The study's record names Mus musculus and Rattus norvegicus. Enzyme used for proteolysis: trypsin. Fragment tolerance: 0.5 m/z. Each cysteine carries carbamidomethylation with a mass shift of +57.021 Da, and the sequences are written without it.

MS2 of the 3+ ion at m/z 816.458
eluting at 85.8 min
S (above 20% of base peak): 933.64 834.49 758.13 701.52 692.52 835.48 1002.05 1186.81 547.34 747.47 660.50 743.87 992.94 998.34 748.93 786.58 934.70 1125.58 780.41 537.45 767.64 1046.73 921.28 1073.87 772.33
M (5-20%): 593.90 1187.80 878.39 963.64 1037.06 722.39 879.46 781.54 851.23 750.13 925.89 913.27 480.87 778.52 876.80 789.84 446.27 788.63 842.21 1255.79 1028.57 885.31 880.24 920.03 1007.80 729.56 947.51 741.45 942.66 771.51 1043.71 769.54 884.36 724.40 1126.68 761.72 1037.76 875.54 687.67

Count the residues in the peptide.
It contains 22 residues.

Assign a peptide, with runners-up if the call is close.
PTYTNLNRLISQIVSSITASLR [99%]

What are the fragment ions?
m/z 446.27: y4
m/z 480.87: b8++
m/z 537.45: b9++
m/z 547.34: y5
m/z 593.90: b10++
m/z 660.50: y6
m/z 692.52: b12-H2O++
m/z 701.52: b12++
m/z 729.56: y7-H2O
m/z 747.47: y7
m/z 758.13: b13++
m/z 834.49: y8
m/z 835.48: y8 isotope
m/z 851.23: b15++
m/z 933.64: y9
m/z 934.70: y9 isotope
m/z 1002.05: b18++
m/z 1037.06: b19++
m/z 1043.71: y19++
m/z 1046.73: y10
m/z 1125.58: y20++
m/z 1186.81: b10
m/z 1187.80: b10 isotope

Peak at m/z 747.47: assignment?
The m/z 747.47 peak is y7, meaning the last 7 residues (SITASLR), charge 1+.